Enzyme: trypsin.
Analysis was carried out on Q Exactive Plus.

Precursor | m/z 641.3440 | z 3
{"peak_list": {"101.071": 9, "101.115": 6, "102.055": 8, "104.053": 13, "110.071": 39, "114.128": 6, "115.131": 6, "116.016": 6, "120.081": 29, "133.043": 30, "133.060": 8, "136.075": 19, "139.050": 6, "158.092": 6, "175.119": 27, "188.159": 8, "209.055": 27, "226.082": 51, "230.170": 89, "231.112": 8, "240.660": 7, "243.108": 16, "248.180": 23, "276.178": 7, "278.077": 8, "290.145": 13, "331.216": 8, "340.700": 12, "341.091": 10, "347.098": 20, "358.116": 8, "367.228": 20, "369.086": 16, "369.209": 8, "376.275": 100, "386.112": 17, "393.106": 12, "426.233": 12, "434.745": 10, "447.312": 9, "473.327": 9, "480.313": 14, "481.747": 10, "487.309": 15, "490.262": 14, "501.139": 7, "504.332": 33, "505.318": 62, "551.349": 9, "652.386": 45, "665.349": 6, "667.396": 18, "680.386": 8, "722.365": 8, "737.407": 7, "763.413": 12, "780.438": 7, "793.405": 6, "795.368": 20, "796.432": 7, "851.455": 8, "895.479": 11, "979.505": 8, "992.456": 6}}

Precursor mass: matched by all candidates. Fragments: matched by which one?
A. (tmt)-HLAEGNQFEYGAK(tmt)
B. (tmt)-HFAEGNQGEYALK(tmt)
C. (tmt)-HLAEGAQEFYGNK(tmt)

Chosen: A ((tmt)-HLAEGNQFEYGAK(tmt)).

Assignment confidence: very strong
Assignments:
  101.071 imm. Q
  102.055 imm. E
  110.071 imm. H
  120.081 imm. F
  136.075 imm. Y
  230.170 cleaved tag
  240.660 b2 2+
  276.178 b3 2+
  340.700 b4 2+
  367.228 b1
  369.209 b5 2+
  376.275 y1
  426.233 b6 2+
  447.312 y2
  480.313 b2
  481.747 b7-NH3 2+
  487.309 y3-NH3
  490.262 b7 2+
  504.332 y3
  551.349 b3
  667.396 y4
  680.386 b4
  737.407 b5
  796.432 y5
  851.455 b6
  979.505 b7